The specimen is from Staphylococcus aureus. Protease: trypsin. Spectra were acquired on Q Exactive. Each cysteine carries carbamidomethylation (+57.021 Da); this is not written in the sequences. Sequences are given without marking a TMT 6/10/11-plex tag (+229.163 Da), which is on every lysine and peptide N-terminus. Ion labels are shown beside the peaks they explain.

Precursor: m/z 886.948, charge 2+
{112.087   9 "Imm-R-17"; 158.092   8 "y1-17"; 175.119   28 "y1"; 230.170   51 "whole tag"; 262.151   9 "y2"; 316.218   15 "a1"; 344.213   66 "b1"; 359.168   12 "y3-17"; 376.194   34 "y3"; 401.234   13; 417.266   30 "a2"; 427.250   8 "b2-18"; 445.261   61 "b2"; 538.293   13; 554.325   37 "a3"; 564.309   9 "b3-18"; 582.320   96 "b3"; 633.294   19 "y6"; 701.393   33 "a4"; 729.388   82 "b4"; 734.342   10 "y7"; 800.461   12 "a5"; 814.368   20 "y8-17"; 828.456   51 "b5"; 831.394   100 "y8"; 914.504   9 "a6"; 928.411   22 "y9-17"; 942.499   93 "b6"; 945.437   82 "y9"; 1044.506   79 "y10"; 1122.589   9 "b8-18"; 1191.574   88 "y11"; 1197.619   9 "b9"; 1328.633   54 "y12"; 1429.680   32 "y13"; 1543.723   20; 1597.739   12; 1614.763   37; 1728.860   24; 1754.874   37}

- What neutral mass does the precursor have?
  1771.881 Da, which is the difference m/z − 1.00728 multiplied by 2.

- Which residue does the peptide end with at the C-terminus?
  The residue is arginine (R).

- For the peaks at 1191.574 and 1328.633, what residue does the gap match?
  The difference is 137.059, which corresponds to histidine (H), residue mass 137.059.

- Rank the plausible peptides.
  NTHFVNPTGAENSR
How sure: 0.99

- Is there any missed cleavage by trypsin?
  There are none.

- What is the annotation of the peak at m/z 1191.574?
  m/z 1191.574 is assigned as y11, that is, the last 11 residues (FVNPTGAENSR), charge 1+.

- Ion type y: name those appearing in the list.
  y1, y2, y3, y6, y7, y8, y9, y10, y11, y12 and y13.

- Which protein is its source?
  Pencillin binding protein 4 (pbpD, Q53613), residues 173 to 186 (other genes whose proteins hold it: 14).